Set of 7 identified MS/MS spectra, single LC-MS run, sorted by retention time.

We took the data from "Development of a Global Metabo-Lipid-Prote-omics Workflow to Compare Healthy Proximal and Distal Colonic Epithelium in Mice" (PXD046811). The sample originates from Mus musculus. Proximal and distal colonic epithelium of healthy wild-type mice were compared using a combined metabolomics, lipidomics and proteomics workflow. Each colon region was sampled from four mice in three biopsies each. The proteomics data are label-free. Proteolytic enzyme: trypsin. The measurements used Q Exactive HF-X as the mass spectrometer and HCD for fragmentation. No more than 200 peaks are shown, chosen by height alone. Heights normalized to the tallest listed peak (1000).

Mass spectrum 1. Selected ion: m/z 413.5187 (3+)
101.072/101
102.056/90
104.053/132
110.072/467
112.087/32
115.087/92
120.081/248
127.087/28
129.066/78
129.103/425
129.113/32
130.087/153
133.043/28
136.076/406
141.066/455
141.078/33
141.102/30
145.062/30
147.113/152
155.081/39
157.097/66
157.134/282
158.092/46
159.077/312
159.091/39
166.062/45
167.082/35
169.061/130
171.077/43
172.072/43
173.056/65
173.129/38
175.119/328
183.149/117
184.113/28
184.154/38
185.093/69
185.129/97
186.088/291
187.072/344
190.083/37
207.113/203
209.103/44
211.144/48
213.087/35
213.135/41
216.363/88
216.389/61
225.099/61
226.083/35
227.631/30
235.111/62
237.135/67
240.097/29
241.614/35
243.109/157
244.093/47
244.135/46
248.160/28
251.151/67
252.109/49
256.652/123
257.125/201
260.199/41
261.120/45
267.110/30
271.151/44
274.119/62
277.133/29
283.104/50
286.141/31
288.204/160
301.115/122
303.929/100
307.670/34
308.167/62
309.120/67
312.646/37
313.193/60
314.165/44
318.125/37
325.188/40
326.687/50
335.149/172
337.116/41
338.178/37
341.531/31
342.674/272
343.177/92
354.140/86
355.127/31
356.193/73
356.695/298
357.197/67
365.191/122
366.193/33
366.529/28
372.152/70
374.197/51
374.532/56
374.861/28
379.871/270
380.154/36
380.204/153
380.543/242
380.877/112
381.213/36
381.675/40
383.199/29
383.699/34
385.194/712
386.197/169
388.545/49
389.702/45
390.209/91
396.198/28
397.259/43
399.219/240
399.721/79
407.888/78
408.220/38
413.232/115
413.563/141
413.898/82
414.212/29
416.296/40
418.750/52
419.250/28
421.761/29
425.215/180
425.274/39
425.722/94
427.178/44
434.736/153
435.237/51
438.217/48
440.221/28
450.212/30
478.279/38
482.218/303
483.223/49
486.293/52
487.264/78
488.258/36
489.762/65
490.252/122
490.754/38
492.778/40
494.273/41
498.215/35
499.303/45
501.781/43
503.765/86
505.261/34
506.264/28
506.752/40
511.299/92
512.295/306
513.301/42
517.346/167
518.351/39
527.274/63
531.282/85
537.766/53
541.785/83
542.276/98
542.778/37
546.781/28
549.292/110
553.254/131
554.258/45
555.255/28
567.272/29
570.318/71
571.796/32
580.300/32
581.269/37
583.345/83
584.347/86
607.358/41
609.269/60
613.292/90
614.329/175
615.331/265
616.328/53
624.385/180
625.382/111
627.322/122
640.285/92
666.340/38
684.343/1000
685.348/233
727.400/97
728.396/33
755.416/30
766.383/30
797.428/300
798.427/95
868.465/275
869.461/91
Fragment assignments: 104.053 = Imm-M; 110.072 = Imm-H; 112.087 = Imm-R-NH3; 120.081 = Imm-F; 129.113 = Imm-R; 133.043 = Imm-C(cam); 158.092 = y1-NH3; 175.119 = y1; 241.614 = y3++; 277.133 = y4++; 318.125 = y2-NH3; 335.149 = y2; 427.178 = b4; 482.218 = y3; 483.223 = y3 isotope; 498.215 = b5; 553.254 = y4; 554.258 = y4 isotope; 640.285 = y5
Peptide matches:
1. MSHAATSAFC[Carbamidomethyl]R (fairly confident)
Calculated mass: 1237.5332 Da
Precursor neutral mass: 1237.534 Da
Another precursor seems to contribute: ADGQALGDSHLR (3+), giving 187.072 = b2; 244.093 = b3; 288.204 = y2; 372.152 = b4; 512.295 = y4; 613.292 = b7; 627.322 = y5; 684.343 = y6; 797.428 = y7; 868.465 = y8

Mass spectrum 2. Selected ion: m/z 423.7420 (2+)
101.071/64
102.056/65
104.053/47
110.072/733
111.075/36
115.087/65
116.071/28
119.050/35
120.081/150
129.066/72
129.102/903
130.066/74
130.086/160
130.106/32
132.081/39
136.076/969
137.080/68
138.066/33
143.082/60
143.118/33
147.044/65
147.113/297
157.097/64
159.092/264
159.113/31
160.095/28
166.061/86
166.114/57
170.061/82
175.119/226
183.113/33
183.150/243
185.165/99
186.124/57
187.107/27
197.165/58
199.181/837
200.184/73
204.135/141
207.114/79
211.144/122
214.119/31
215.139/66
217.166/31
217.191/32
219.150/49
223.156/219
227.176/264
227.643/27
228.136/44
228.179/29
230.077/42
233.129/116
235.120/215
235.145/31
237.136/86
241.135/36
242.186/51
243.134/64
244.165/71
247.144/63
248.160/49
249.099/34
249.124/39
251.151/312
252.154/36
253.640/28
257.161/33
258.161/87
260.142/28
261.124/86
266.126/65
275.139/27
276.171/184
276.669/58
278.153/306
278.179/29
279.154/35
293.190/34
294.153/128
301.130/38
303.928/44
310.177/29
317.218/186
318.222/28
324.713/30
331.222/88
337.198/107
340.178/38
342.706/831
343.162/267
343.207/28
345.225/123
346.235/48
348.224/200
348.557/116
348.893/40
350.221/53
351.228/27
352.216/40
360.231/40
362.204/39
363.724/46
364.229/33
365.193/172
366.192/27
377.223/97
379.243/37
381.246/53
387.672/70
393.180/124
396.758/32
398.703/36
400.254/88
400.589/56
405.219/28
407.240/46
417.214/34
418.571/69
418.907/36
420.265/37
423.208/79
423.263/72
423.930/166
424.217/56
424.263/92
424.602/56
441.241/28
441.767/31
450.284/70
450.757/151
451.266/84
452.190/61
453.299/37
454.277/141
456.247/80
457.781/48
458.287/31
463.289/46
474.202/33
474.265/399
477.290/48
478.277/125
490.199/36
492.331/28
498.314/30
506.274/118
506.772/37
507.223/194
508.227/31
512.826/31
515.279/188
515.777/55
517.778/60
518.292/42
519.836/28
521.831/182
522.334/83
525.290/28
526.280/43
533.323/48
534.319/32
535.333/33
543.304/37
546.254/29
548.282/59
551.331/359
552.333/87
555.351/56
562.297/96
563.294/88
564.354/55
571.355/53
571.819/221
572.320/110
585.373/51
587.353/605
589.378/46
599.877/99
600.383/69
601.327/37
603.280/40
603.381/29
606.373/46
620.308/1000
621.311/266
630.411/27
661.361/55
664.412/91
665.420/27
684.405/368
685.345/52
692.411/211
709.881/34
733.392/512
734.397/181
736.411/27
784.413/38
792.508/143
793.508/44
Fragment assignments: 104.053 = Imm-M; 129.102 = y1-H2O; 130.086 = y1-NH3; 130.106 = y1-H2O isotope; 147.113 = y1; 199.181 = a2; 200.184 = a2 isotope; 227.176 = b2; 228.179 = b2 isotope; 260.142 = y2-H2O; 261.124 = y2-NH3; 278.153 = y2; 279.154 = y2 isotope; 343.162 = int(LND); 393.180 = y3; 456.247 = int(LLND); 474.202 = int(LNDM); 490.199 = y4-NH3; 507.223 = y4; 508.227 = y4 isotope; 603.280 = y5-NH3; 620.308 = y5; 621.311 = y5 isotope; 733.392 = y6; 734.397 = y6 isotope
Peptide matches:
1. ILLNDMK (confident)
Calculated mass: 845.4681 Da
Precursor neutral mass: 845.469 Da
Another precursor seems to contribute: AGVHIKLPHLGK (3+), giving 129.066 = b2; 204.135 = y2; 228.136 = b3; 317.218 = y3; 365.193 = b4; 454.277 = y4; 478.277 = b5; 551.331 = y5; 606.373 = b6; 664.412 = y6; 792.508 = y7

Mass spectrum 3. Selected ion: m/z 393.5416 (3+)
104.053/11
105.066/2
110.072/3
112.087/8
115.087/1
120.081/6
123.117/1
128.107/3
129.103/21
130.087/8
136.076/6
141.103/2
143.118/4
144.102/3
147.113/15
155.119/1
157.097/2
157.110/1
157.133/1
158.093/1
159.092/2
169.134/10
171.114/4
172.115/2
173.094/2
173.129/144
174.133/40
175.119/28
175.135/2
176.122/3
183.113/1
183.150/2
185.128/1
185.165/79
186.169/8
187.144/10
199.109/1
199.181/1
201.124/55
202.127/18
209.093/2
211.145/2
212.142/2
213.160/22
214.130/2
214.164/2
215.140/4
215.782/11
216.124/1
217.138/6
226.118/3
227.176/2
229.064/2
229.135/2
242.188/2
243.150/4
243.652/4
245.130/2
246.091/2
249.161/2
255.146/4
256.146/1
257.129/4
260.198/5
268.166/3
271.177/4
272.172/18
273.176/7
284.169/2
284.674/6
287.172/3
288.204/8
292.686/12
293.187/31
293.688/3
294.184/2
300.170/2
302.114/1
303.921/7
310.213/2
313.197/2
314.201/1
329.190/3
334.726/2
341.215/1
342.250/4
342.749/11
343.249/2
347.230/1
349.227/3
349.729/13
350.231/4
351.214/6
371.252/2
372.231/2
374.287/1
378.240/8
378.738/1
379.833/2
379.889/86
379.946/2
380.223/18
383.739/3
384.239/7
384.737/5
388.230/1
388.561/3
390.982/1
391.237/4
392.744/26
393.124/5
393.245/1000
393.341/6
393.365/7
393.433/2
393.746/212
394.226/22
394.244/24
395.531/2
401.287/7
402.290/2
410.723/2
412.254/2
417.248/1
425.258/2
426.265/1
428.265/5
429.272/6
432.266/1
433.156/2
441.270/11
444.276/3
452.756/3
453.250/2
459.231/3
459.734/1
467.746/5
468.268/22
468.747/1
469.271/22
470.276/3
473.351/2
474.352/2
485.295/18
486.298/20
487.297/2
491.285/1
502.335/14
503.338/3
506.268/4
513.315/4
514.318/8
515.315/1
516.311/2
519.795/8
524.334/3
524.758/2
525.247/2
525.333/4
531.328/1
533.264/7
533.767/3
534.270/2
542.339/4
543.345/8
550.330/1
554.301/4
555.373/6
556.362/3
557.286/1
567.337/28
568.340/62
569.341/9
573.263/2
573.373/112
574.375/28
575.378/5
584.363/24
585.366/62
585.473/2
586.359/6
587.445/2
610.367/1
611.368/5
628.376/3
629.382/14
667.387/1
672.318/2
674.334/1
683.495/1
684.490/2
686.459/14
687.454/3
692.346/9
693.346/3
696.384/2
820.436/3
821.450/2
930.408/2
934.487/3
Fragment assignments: 104.053 = Imm-M; 129.103 = y1-H2O; 130.087 = y1-NH3; 147.113 = y1; 159.092 = Imm-W; 217.138 = a2; 242.188 = y2-H2O; 245.130 = b2; 260.198 = y2; 391.237 = y3; 410.723 = y6++; 459.231 = y7-NH3++; 459.734 = y7-NH3++ isotope; 467.746 = y7++; 506.268 = y4; 524.758 = y8-NH3++; 533.264 = y8++; 533.767 = y8++ isotope; 534.270 = y8++ 2nd isotope; 674.334 = y5-H2O; 692.346 = y5; 693.346 = y5 isotope; 820.436 = y6; 934.487 = y7
Peptide matches:
1. IMNKWDMLK (fairly confident)
Calculated mass: 1177.5988 Da
Precursor neutral mass: 1177.603 Da
Another precursor seems to contribute: VIATLLR (2+), giving 175.119 = y1; 213.160 = b2; 288.204 = y2; 401.287 = y3; 502.335 = y4; 573.373 = y5; 686.459 = y6

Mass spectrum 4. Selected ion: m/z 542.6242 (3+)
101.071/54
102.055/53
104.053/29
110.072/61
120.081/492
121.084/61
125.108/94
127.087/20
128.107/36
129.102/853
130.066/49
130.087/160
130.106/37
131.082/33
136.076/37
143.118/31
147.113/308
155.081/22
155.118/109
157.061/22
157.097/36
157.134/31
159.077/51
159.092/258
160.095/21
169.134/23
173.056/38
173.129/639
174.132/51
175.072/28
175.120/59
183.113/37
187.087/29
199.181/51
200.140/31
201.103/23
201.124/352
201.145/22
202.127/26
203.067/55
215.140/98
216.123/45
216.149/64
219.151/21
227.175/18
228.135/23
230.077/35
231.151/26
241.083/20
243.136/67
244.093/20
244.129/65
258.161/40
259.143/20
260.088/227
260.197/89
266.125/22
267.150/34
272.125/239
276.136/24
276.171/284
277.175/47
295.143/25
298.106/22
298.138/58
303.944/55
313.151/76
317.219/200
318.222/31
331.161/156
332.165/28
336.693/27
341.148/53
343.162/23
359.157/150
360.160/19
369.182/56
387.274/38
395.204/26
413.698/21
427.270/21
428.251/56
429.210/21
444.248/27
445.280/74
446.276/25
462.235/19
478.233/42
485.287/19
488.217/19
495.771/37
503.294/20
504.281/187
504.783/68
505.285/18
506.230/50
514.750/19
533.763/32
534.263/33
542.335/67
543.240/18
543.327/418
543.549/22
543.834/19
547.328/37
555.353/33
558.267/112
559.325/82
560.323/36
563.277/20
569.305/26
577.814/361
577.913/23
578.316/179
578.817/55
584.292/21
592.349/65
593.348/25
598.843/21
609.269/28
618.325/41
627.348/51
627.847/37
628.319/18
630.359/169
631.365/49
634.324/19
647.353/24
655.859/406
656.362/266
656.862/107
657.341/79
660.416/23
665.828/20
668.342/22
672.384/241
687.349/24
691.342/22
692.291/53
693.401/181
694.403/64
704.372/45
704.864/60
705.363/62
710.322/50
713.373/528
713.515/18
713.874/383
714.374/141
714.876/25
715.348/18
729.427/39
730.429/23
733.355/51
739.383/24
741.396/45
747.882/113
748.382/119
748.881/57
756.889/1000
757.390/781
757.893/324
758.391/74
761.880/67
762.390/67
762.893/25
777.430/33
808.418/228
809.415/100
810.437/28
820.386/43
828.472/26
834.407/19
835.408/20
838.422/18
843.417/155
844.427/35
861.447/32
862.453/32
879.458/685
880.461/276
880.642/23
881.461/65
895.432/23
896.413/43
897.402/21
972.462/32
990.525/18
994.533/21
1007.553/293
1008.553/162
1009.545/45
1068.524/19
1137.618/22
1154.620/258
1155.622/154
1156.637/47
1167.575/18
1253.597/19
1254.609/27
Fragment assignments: 101.071 = Imm-Q; 120.081 = Imm-F; 121.084 = Imm-F isotope; 129.102 = y1-H2O; 130.087 = y1-NH3; 130.106 = y1-H2O isotope; 147.113 = y1; 157.097 = int(GV); 173.056 = int(DG); 173.129 = a2; 174.132 = a2 isotope; 175.072 = int(SD-CO); 183.113 = b2-H2O; 200.140 = int(KA); 201.124 = b2; 202.127 = b2 isotope; 203.067 = int(SD); 260.088 = int(SDG); 260.197 = y2; 272.125 = int(DGV); 276.136 = int(FQ); 276.171 = int(FK); 277.175 = int(FK) isotope; 298.138 = b3-H2O; 317.219 = y3; 318.222 = y3 isotope; 359.157 = int(SDGV); 360.160 = int(SDGV) isotope; 427.270 = y4-H2O; 428.251 = y4-NH3; 445.280 = y4; 446.276 = int(VFKA); 462.235 = int(FKAD); 495.771 = y9-NH3++; 504.281 = y9++; 504.783 = y9++ isotope; 505.285 = y9++ 2nd isotope; 569.305 = y10-NH3++; 577.814 = y10++; 578.316 = y10++ isotope; 578.817 = y10++ 2nd isotope; 592.349 = y5; 593.348 = y5 isotope; 627.348 = y11++; 627.847 = y11++ isotope; 655.859 = y12++; 656.362 = y12++ isotope; 656.862 = y12++ 2nd isotope; 704.372 = y13-H2O++; 704.864 = y13-NH3++; 705.363 = y13-NH3++ isotope; 713.373 = y13++; 713.874 = y13++ isotope; 714.374 = y13++ 2nd isotope; 714.876 = y13++ 3rd isotope; 747.882 = y14-H2O++; 748.382 = y14-NH3++; 748.881 = y14-NH3++ isotope; 756.889 = y14++; 757.390 = y14++ isotope; 757.893 = y14++ 2nd isotope; 758.391 = y14++ 3rd isotope; 808.418 = y7; 809.415 = y7 isotope; 861.447 = y8-H2O; 862.453 = y8-H2O isotope; 879.458 = y8; 880.461 = y8 isotope; 881.461 = y8 2nd isotope; 990.525 = y9-NH3; 1007.553 = y9; 1008.553 = y9 isotope; 1154.620 = y10; 1155.622 = y10 isotope
Peptide matches:
1. LSDGVFKADTFQGLK (confident)
Calculated mass: 1624.8461 Da
Precursor neutral mass: 1624.851 Da

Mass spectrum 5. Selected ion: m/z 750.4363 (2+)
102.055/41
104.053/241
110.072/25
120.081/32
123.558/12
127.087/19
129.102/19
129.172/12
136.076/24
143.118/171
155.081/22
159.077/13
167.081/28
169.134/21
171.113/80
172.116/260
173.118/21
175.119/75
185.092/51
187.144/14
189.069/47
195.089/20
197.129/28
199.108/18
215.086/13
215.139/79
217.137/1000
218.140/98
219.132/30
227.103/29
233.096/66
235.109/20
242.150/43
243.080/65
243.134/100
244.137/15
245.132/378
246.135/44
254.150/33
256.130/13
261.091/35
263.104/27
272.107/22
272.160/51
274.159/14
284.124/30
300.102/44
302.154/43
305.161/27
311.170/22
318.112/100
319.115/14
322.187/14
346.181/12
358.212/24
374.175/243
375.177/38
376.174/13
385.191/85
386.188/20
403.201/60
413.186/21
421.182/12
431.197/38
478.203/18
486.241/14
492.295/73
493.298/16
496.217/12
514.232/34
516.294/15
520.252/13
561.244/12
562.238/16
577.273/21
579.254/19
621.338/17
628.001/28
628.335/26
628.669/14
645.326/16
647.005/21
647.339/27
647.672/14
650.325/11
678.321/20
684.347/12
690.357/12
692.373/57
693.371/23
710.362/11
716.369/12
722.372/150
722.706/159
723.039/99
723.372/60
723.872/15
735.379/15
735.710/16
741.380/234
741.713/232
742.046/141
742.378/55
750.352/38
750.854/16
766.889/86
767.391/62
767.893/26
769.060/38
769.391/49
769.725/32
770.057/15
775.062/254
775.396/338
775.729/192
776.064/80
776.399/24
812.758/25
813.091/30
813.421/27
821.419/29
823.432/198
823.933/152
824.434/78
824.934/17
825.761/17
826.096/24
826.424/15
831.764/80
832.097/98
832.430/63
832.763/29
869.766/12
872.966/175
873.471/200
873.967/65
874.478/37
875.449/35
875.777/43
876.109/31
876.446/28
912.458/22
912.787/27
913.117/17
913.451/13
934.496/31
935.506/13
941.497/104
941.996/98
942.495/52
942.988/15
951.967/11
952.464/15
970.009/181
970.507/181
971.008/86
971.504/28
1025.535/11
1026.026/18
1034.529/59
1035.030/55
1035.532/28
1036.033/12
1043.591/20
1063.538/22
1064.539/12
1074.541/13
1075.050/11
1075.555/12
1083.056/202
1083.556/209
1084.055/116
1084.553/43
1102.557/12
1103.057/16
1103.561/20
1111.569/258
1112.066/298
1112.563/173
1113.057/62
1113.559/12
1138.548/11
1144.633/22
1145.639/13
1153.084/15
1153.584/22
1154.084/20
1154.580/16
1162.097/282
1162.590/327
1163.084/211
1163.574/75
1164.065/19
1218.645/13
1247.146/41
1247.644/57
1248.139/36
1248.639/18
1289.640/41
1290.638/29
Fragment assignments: 102.055 = Imm-E; 104.053 = Imm-M; 175.119 = y1; 217.137 = a2; 218.140 = a2 isotope; 245.132 = b2; 246.135 = b2 isotope; 274.159 = a3; 300.102 = int(MGE-H2O); 302.154 = b3; 318.112 = int(MGE); 319.115 = int(MGE) isotope; 403.201 = a4; 413.186 = b4-H2O; 431.197 = b4; 514.232 = b5-H2O; 645.326 = b6
Peptide matches:
1. IMGETLKDPVIKR (fairly confident)
Calculated mass: 1498.8541 Da
Precursor neutral mass: 1498.858 Da

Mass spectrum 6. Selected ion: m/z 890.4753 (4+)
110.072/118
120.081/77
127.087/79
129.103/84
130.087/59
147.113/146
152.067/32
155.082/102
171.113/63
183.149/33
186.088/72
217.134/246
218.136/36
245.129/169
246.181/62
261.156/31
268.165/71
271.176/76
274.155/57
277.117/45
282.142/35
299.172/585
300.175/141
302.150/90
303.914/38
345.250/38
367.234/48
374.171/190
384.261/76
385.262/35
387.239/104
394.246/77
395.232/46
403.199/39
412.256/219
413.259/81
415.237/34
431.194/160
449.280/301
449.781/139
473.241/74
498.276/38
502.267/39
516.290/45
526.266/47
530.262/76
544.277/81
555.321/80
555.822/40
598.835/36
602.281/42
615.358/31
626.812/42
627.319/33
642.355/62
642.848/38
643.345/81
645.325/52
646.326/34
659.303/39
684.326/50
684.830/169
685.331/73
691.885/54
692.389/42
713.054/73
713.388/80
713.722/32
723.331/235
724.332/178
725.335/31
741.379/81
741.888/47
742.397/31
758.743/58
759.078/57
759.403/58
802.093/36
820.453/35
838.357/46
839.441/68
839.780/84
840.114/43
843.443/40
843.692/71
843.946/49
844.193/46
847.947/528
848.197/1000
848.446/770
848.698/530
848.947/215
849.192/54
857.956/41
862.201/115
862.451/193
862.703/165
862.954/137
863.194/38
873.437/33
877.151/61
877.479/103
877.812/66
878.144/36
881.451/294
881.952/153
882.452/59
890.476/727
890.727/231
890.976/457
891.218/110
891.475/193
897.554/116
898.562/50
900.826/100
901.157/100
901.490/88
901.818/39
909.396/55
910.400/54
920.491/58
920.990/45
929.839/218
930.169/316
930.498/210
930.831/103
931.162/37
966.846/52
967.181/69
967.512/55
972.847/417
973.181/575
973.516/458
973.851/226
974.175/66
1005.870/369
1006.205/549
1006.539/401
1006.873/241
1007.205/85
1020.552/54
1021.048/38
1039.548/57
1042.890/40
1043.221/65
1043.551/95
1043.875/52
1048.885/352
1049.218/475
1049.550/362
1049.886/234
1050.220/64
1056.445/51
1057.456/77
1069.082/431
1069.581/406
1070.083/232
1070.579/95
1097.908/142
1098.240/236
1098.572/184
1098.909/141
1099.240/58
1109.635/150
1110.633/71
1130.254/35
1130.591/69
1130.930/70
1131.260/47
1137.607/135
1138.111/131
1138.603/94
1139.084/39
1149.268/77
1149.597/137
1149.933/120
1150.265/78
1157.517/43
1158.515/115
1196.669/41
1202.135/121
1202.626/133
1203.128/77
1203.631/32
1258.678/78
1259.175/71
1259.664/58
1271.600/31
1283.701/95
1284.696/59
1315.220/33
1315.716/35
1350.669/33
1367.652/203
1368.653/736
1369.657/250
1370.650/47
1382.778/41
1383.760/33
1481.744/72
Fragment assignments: 110.072 = Imm-H; 120.081 = Imm-F; 129.103 = y1-H2O; 130.087 = y1-NH3; 147.113 = y1; 171.113 = b2; 246.181 = y2; 268.165 = b3; 302.150 = int(GPF); 345.250 = y3; 374.171 = int(PFE); 387.239 = a4; 415.237 = b4; 431.194 = int(GPFE); 449.280 = y8++; 449.781 = y8++ isotope; 473.241 = int(PFEV); 498.276 = y9-NH3++; 526.266 = b5-H2O; 544.277 = b5; 555.321 = y10++; 555.822 = y10++ isotope; 598.835 = y11++; 602.281 = int(PFEVE); 642.355 = y12++; 643.345 = b6; 691.885 = y13++; 692.389 = y13++ isotope; 713.054 = y21+++; 713.388 = y21+++ isotope; 713.722 = y21+++ 2nd isotope; 758.743 = y22+++; 759.078 = y22+++ isotope; 820.453 = y16++; 847.947 = y32++++; 848.197 = y32++++ isotope; 848.446 = y32++++ 2nd isotope; 848.698 = y32++++ 3rd isotope; 862.201 = y33++++; 862.451 = y33++++ isotope; 862.703 = y33++++ 2nd isotope; 862.954 = y33++++ 3rd isotope; 877.151 = y25+++; 877.479 = y25+++ isotope; 877.812 = y25+++ 2nd isotope; 878.144 = y25+++ 3rd isotope; 890.476 = precursor++++; 890.727 = precursor++++ isotope; 890.976 = precursor++++ 2nd isotope; 897.554 = y8; 898.562 = y8 isotope; 900.826 = y26+++; 901.157 = y26+++ isotope; 901.490 = y26+++ 2nd isotope; 901.818 = y26+++ 3rd isotope; 920.491 = y18++; 920.990 = y18++ isotope; 929.839 = y27+++; 930.169 = y27+++ isotope; 930.498 = y27+++ 2nd isotope; 930.831 = y27+++ 3rd isotope; 972.847 = y28+++; 973.181 = y28+++ isotope; 973.516 = y28+++ 2nd isotope; 973.851 = y28+++ 3rd isotope; 1005.870 = y29+++; 1006.205 = y29+++ isotope; 1006.539 = y29+++ 2nd isotope; 1006.873 = y29+++ 3rd isotope; 1020.552 = y20++; 1021.048 = y20++ isotope; 1048.885 = y30+++; 1049.218 = y30+++ isotope; 1049.550 = y30+++ 2nd isotope; 1049.886 = y30+++ 3rd isotope; 1069.082 = y21++; 1069.581 = y21++ isotope; 1070.083 = y21++ 2nd isotope; 1070.579 = y21++ 3rd isotope; 1097.908 = y31+++; 1098.240 = y31+++ isotope; 1098.572 = y31+++ 2nd isotope; 1098.909 = y31+++ 3rd isotope; 1109.635 = y10; 1110.633 = y10 isotope; 1130.254 = y32+++; 1130.591 = y32+++ isotope; 1130.930 = y32+++ 2nd isotope; 1131.260 = y32+++ 3rd isotope; 1137.607 = y22++; 1138.111 = y22++ isotope; 1149.268 = y33+++; 1149.597 = y33+++ isotope; 1149.933 = y33+++ 2nd isotope; 1150.265 = y33+++ 3rd isotope; 1196.669 = y11; 1202.135 = y23++; 1202.626 = y23++ isotope; 1203.128 = y23++ 2nd isotope; 1203.631 = y23++ 3rd isotope; 1258.678 = y24++; 1259.175 = y24++ isotope; 1283.701 = y12; 1284.696 = y12 isotope; 1315.220 = y25++; 1315.716 = y25++ isotope; 1382.778 = y13
Peptide matches:
1. IGPFEVESALIEHPSIAESAVVSSPDPIRGEVVK (confident)
Calculated mass: 3557.8617 Da
Precursor neutral mass: 3557.872 Da
Another precursor seems to contribute: QGLLPLTFADPSDYNK (2+), giving 186.088 = b2; 261.156 = y2; 299.172 = b3; 412.256 = b4; 723.331 = y6; 838.357 = y7; 909.396 = y8; 1157.517 = y10; 1367.652 = y12

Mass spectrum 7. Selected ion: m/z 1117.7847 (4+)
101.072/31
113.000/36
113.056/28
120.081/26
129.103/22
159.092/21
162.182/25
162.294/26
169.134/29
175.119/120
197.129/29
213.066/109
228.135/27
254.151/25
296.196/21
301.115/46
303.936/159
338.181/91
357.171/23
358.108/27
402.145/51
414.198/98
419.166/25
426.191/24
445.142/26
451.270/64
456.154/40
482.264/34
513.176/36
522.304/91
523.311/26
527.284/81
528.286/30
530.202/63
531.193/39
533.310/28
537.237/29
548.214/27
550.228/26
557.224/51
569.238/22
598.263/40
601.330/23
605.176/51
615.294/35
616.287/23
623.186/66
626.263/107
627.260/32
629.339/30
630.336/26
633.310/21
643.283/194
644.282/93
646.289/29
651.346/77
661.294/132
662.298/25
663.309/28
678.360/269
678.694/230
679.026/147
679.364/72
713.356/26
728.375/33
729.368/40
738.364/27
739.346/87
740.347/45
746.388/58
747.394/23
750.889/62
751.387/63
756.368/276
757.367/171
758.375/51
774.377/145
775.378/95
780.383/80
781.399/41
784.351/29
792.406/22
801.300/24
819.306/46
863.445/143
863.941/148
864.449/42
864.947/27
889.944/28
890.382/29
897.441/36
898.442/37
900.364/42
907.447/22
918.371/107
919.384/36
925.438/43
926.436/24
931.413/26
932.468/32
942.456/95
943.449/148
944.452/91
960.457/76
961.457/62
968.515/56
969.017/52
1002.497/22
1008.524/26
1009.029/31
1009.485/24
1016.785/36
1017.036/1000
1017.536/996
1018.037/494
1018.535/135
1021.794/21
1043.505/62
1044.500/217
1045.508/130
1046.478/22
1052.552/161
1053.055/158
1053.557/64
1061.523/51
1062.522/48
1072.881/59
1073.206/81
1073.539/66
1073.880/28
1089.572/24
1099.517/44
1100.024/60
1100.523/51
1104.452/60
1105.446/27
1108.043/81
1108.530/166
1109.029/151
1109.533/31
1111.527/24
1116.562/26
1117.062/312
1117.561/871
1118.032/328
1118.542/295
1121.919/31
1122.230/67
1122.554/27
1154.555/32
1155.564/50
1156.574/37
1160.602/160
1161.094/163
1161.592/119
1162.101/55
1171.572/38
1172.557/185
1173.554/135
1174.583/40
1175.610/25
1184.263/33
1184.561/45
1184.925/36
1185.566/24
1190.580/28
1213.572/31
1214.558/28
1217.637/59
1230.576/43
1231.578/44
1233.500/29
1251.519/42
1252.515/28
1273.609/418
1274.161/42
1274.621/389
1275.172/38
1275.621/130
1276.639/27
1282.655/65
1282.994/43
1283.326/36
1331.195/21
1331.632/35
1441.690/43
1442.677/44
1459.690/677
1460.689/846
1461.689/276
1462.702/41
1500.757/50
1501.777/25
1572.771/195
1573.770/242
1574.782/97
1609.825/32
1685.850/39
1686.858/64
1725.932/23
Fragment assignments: 101.072 = Imm-Q; 120.081 = Imm-F; 175.119 = y1; 296.196 = int(PVV); 358.108 = b3-H2O; 445.142 = b4-H2O; 482.264 = int(PVVGE); 533.310 = int(PPLPQ); 605.176 = b5-H2O; 623.186 = b5; 629.339 = y10-NH3++; 678.360 = y17+++; 678.694 = y17+++ isotope; 679.026 = y17+++ 2nd isotope; 679.364 = y17+++ 3rd isotope; 750.889 = y12++; 751.387 = y12++ isotope; 801.300 = b7-H2O; 819.306 = b7; 863.445 = y14++; 863.941 = y14++ isotope; 864.449 = y14++ 2nd isotope; 864.947 = y14++ 3rd isotope; 890.382 = a8; 900.364 = b8-H2O; 907.447 = y7-H2O; 918.371 = b8; 968.515 = y16++; 969.017 = y16++ isotope; 1008.524 = y17-NH3++; 1009.029 = y17-NH3++ isotope; 1017.036 = y17++; 1017.536 = y17++ isotope; 1018.037 = y17++ 2nd isotope; 1018.535 = y17++ 3rd isotope; 1044.500 = y8-H2O; 1045.508 = y8-H2O isotope; 1052.552 = y18++; 1053.055 = y18++ isotope; 1053.557 = y18++ 2nd isotope; 1104.452 = b10; 1105.446 = b10 isotope; 1122.230 = y29+++; 1160.602 = y20++; 1161.094 = y20++ isotope; 1161.592 = y20++ 2nd isotope; 1162.101 = y20++ 3rd isotope; 1175.610 = y9; 1184.263 = y31+++; 1233.500 = b11-H2O; 1251.519 = b11; 1252.515 = b11 isotope; 1274.161 = y22++; 1282.655 = y34+++; 1282.994 = y34+++ isotope; 1283.326 = y34+++ 2nd isotope; 1500.757 = y12
Peptide matches:
1. EMDSC[Carbamidomethyl]PVVGEFP[Oxidation]SQNDINLSEAPPLPQPEVIHNMTEFKR (fairly confident)
Calculated mass: 4467.0821 Da
Precursor neutral mass: 4467.110 Da